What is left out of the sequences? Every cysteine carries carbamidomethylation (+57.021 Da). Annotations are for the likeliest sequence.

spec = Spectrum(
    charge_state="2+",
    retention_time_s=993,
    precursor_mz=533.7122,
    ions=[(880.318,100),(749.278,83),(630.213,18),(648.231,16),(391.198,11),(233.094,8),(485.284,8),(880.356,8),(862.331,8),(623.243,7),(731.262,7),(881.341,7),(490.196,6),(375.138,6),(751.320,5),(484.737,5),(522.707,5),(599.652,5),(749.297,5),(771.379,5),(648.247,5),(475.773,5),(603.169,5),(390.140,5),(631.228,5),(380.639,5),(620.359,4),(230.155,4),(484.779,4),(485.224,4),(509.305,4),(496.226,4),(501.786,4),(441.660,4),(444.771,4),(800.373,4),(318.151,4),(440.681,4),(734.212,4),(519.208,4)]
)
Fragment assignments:
  390.140 y(2)
  648.231 y(4)
  749.278 y(5)
  375.138 y(5) 2+
  880.318 y(6)
  490.196 y(7) 2+
  318.151 b(3)
  630.213 y(4)-H2O
  731.262 y(5)-H2O
  603.169 TEEY(+79.97) internal
Candidates: {"SVMTEEY(+79.97)K": "99%"}
Monoisotopic mass: 1065.4090 Da
Explained intensity: 61%
Bond coverage: 5 of 7
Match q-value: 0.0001
From protein: Far upstream element-binding protein 1 (FUBP1, Q96AE4)
Position in protein: 99-106
Organism: Homo sapiens
Neutral mass: 1065.410 Da
Stretches of unproven order: Y7-K8

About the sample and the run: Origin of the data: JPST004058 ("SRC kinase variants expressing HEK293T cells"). Sample origin: Homo sapiens. Sample conditions: strain: HEK293T; material: cell lysate; extract: TiO2 phosphopeptide enrichment. Proteins were digested with trypsin.